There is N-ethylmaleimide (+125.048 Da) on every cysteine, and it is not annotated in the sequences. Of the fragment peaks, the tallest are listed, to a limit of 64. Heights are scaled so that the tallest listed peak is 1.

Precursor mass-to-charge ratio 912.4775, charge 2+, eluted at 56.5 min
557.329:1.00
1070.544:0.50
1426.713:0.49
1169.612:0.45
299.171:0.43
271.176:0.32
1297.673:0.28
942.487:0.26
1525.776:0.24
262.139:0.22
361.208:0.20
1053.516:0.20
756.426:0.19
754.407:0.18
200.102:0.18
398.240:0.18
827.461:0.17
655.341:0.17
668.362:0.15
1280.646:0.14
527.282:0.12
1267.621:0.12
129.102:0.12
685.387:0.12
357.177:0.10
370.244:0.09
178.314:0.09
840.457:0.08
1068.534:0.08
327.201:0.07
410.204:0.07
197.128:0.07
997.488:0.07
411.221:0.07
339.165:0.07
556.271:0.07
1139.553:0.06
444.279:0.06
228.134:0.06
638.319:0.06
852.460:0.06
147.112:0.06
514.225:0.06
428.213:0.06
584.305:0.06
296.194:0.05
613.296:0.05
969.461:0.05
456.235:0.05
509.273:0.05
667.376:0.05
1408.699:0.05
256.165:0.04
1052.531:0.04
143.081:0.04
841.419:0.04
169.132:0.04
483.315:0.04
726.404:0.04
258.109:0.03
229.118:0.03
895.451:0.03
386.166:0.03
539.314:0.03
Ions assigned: 147.112 [y1+ +K] | 262.139 [y2+ +D] | 361.208 [y3+ +V] | 557.329 [y5+ +PV] | 685.387 [y6+ +Q] | 756.426 [y7+ +A] | 827.461 [y8+ +A] | 942.487 [y9+ +D] | 1070.544 [y10+ +Q] | 1169.612 [y11+ +V] | 1297.673 [y12+ +Q] | 1426.713 [y13+ +Q(+0.98)] | 1525.776 [y14+ +V] | 143.081 [b2+ +AA] | 200.102 [b3+ +G] | 299.171 [b4+ +V] | 398.240 [b5+ +V] | 527.282 [b6+ +Q(+0.98)] | 655.341 [b7+ +Q] | 754.407 [b8+ +V] | 997.488 [b10+ +QD] | 1068.534 [b11+ +A] | 1267.621 [b13+ +AQ] | 129.102 [y1-H2O+] | 539.314 [y5-H2O+] | 667.376 [y6-H2O+] | 668.362 [y6-NH3+] | 1052.531 [y10-H2O+] | 1053.516 [y10-NH3+] | 1280.646 [y12-NH3+] | 1408.699 [y13-H2O+] | 509.273 [b6-H2O+] | 638.319 [b7-NH3+] | 271.176 [a4+] | 370.244 [a5+] | 169.132 [int PV-CO] | 197.128 [int PV] | 228.134 [int QV] | 229.118 [int VQ(+0.98)] | 256.165 [int GVV] | 258.109 [int Q(+0.98)Q] | 296.194 [int PVV] | 327.201 [int AGVV] | 357.177 [int VQ(+0.98)Q] | 386.166 [int QDAA] | 411.221 [int PVVD]
Candidate: AAGVVQ(+0.98)QVQDAAQPVVDK, almost certain, 99%
Chemical formula: C78H130N22O28
Calculated monoisotopic mass: 1822.9425 Da
Error: -1.1 ppm
Matched intensity: 88%
Bonds covered: 15 of 17
Protein's organism: Rhodotorula toruloides
Order not shown by the fragments: P14-V15

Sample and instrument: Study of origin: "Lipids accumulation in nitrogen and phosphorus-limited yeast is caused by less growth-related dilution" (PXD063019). Species in the dataset: Yarrowia lipolytica and Rhodotorula toruloides. Recorded for this sample: strain: IFO0880; material: cells; method: label-free data-dependent acquisition, Orbitrap Fusion Lumos. The digestion used trypsin. Fragmented by HCD.